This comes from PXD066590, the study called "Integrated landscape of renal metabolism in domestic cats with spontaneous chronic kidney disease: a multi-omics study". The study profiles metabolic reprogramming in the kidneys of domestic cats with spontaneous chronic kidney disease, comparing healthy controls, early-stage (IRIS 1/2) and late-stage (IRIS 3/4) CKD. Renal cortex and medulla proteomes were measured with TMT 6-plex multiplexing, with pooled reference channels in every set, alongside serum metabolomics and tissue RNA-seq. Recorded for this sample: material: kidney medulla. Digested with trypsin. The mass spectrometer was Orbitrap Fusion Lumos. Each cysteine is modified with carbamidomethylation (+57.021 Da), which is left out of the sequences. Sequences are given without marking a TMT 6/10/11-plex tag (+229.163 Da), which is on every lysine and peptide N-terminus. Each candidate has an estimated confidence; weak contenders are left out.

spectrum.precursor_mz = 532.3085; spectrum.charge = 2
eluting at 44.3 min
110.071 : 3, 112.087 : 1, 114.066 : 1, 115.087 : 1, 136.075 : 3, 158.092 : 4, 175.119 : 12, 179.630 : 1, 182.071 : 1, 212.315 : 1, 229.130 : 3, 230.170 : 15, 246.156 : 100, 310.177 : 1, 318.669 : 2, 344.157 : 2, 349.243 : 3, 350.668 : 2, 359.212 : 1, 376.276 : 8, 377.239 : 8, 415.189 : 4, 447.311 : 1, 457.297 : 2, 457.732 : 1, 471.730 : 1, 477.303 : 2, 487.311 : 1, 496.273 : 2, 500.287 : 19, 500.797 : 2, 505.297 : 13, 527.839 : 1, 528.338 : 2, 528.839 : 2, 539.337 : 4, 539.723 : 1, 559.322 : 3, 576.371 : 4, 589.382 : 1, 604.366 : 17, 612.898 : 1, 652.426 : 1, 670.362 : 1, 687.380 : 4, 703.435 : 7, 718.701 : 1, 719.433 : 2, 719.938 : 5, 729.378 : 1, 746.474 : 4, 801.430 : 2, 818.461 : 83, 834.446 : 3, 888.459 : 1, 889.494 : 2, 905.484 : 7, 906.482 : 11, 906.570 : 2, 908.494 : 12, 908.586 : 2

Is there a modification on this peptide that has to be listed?
No, none to report.

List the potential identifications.
FQVVDAR (firm)

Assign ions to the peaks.
112.087: imm. R-NH3
158.092: y1-NH3
175.119: y1
229.130: y2-NH3
230.170: tag ion
246.156: y2
344.157: y3-NH3
349.243: a1
377.239: b1
477.303: a2
505.297: b2
559.322: y5
576.371: a3
604.366: b3
687.380: y6
703.435: b4
801.430: b5-NH3
818.461: b5
889.494: b6

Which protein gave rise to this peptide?
Sulfurtransferase (A0ABI7XSB2), residues 484 to 490 (shared; other genes: 3).